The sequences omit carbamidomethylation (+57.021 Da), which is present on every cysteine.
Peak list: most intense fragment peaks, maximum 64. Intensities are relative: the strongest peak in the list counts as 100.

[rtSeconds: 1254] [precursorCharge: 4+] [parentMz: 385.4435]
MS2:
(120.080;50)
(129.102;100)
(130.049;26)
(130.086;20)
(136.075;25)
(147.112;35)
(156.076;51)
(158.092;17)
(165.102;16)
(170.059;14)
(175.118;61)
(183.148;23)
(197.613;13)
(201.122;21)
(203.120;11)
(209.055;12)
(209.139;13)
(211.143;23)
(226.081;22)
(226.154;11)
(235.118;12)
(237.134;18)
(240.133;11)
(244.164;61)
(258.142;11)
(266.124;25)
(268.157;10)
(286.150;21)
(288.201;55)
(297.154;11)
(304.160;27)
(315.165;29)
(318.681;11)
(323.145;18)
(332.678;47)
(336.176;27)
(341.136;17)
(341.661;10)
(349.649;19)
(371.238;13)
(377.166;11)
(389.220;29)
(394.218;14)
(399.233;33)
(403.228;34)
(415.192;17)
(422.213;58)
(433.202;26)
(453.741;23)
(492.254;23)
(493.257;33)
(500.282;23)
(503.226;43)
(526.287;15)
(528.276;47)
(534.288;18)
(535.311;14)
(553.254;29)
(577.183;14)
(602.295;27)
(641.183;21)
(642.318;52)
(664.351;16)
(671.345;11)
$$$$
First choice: R(+14.02)VQHELEEAEER 85%
Molecular formula: C63H103N21O24
Precursor error: -2.3 ppm
Explained intensity: 19%
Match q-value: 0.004
Protein match: Myosin, heavy polypeptide 13, skeletal muscle (Myh13, B1AR69)
Protein positions: 1902-1913
Taxon: Mus musculus
Precursor neutral mass: 1537.745 Da
Residues whose order the peaks leave open: R1-H4, E8-A9
What each peak is: y1-NH3 at 158.092, y1 at 175.118, b4++ at 268.157, y2-H2O at 286.150, y2 at 304.160, b5++ at 332.678, b6++ at 389.220, y3-H2O at 415.192, y3 at 433.202, b7++ at 453.741, b4 at 535.311, b5 at 664.351

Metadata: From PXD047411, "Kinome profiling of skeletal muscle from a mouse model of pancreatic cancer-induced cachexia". The analysed material came from Mus musculus. Conditions of this sample: strain: C57BL/6J; material: quadriceps muscle; extract: multiplexed kinase inhibitor bead enrichment. Proteins were digested with trypsin. Measured on Q Exactive HF (HCD).